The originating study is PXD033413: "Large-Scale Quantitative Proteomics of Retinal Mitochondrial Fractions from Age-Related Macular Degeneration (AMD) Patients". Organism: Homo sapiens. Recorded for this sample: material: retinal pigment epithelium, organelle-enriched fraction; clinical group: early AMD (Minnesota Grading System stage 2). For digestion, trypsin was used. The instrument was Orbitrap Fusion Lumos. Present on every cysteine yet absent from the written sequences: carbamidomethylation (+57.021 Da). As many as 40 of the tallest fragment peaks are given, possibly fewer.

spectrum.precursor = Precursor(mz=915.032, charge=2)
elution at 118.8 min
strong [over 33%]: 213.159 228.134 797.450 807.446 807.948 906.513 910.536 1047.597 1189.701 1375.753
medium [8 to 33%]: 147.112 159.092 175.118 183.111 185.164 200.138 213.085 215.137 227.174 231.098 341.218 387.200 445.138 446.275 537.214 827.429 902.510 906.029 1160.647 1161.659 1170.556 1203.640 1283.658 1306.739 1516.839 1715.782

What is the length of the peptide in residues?
16 residues.

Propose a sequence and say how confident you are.
QVLLSQLHLPTVLPDR
Chance of being right: 0.99

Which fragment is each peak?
{"797.450": "y7", "1047.597": "y9", "906.513": "precursor-NH3++", "910.536": "y8", "213.159": "int. VL", "228.134": "b2", "1375.753": "y12", "906.029": "precursor-H2O++", "175.118": "y1", "185.164": "int. VL-CO", "341.218": "b3", "200.138": "a2", "902.510": "b8-NH3", "387.200": "y3", "227.174": "int. LL", "213.085": "int. PD"}

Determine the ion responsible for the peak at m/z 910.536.
That peak, m/z 910.536, is y8: the last 8 residues (LPTVLPDR), charge 1+.